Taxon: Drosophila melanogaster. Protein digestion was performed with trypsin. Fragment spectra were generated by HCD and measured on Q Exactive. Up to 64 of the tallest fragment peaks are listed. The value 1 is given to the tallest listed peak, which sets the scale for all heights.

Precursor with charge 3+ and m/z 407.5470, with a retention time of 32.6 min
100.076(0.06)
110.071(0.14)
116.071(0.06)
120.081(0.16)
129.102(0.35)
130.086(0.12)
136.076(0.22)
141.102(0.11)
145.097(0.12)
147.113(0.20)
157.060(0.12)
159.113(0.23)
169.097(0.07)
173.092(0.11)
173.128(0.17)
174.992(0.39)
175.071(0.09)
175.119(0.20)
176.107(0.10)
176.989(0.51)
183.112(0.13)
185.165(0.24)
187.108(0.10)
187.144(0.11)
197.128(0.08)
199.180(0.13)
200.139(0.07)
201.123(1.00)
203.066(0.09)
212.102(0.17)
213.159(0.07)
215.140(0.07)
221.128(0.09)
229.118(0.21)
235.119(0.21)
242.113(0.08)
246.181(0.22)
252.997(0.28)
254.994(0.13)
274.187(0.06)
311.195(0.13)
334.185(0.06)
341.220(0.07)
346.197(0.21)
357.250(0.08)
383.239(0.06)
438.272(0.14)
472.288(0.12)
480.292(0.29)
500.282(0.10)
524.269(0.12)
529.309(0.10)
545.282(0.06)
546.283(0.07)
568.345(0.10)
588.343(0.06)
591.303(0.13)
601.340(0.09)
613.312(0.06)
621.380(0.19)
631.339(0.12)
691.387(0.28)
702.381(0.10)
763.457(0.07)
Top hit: DLVSDPNPHVK 99%
Error: -0.4 ppm
Share of listed intensity explained: 32%
Source protein: Serine/threonine-protein phosphatase PP2A 65 kDa regulatory subunit (Pp2A-29B, P36179)
Order not shown by the fragments: D1-L2, V3-D5, P6-N7
Matched peaks: y1+ 147.113 | y2+ 246.181 | y3+ 383.239 | y4+ 480.292 | y6+ 691.387 | y6++ 346.197 | b2+ 229.118 | y1-H2O+ 129.102 | y1-NH3+ 130.086 | a2+ 201.123 | internal PHV 334.185 | internal PNPHV 545.282 | Imm-H 110.071